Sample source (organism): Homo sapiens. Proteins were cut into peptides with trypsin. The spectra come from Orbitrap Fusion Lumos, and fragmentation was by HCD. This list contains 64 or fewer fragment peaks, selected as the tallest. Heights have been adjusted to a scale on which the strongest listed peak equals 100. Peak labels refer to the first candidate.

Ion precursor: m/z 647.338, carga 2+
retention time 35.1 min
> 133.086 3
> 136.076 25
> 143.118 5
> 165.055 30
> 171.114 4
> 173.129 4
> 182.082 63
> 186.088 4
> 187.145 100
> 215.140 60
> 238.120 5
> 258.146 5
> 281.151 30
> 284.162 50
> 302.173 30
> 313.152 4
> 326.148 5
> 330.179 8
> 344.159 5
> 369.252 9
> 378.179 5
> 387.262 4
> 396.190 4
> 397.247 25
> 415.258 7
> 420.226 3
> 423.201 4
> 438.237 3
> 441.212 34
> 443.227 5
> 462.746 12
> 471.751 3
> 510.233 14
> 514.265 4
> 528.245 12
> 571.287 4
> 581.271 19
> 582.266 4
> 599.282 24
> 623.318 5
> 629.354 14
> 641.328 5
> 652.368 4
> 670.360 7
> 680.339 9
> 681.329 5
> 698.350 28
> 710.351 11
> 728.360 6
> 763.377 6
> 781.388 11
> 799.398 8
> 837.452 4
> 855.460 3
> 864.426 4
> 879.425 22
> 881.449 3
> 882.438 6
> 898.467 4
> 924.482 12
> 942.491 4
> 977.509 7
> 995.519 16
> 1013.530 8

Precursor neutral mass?
Taking the proton mass 1.00728 off the m/z and then multiplying by 2 gives 1292.661 Da.

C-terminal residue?
Tyrosine, symbol Y.

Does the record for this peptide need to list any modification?
No reportable modification.

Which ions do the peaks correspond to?
182.082 -> y1 | 281.151 -> y2 | 879.425 -> y9 | 215.140 -> b2 | 302.173 -> b3 | 415.258 -> b4 | 855.460 -> b9 | 942.491 -> b10 | 1013.530 -> b11 | 284.162 -> b3-H2O | 397.247 -> b4-H2O | 652.368 -> b7-H2O | 837.452 -> b9-H2O | 924.482 -> b10-H2O | 995.519 -> b11-H2O | 187.145 -> a2 | 387.262 -> a4 | 143.118 -> int(AV-CO) | 171.114 -> int(AV) | 186.088 -> int(GQ) | 258.146 -> int(SAV) | 313.152 -> int(PSAG) | 344.159 -> int(SAGQ) | 441.212 -> int(PSAGQ) | 528.245 -> int(PSAGQS) | 136.076 -> imm. Y

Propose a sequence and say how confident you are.
TISLPSAGQSAVY
Certainty: secure